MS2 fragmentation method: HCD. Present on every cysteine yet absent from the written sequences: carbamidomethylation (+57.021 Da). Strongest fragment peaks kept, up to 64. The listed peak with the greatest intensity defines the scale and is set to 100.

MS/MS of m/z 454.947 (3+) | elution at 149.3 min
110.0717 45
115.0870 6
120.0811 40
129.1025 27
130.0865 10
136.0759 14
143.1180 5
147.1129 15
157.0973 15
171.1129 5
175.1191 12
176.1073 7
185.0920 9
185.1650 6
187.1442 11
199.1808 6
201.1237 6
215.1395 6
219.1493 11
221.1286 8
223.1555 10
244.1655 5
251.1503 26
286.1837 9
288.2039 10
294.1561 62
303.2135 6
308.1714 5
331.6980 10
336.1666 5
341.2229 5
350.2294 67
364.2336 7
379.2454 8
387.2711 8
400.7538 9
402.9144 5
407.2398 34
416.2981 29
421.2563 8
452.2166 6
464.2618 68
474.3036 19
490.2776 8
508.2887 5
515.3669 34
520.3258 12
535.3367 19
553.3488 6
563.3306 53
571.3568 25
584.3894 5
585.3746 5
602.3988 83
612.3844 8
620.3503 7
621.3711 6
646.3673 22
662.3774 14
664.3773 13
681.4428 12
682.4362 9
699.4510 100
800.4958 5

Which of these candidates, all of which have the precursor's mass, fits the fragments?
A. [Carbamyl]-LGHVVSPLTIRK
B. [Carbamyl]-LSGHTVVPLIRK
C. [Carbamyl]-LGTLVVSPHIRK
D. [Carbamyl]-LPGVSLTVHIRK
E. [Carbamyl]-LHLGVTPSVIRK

E, i.e. [Carbamyl]-LHLGVTPSVIRK. Matched ions (b and y): 4 for A, 4 for B, 5 for C, 5 for D and 16 for E.

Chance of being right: 99%
Peak annotations: 110.0717 immonium H, 129.1025 a1, 130.0865 y1-NH3, 143.1180 int. LG-CO, 147.1129 y1, 157.0973 b1, 171.1129 int. LG, 185.0920 int. PS, 201.1237 int. VT, 223.1555 int. HL-CO, 251.1503 int. HL, 286.1837 y2-NH3, 294.1561 b2, 303.2135 y2, 308.1714 int. HLG, 341.2229 y6-H2O^2+, 350.2294 y6^2+, 379.2454 a3, 400.7538 y7^2+, 402.9144 y11^3+, 407.2398 b3, 416.2981 y3, 464.2618 b4, 515.3669 y4, 535.3367 y10^2+, 553.3488 int. PSVIR, 563.3306 b5, 584.3894 y5-H2O, 585.3746 y5-NH3, 602.3988 y5, 646.3673 b6-H2O, 664.3773 b6, 681.4428 y6-H2O, 699.4510 y6, 800.4958 y7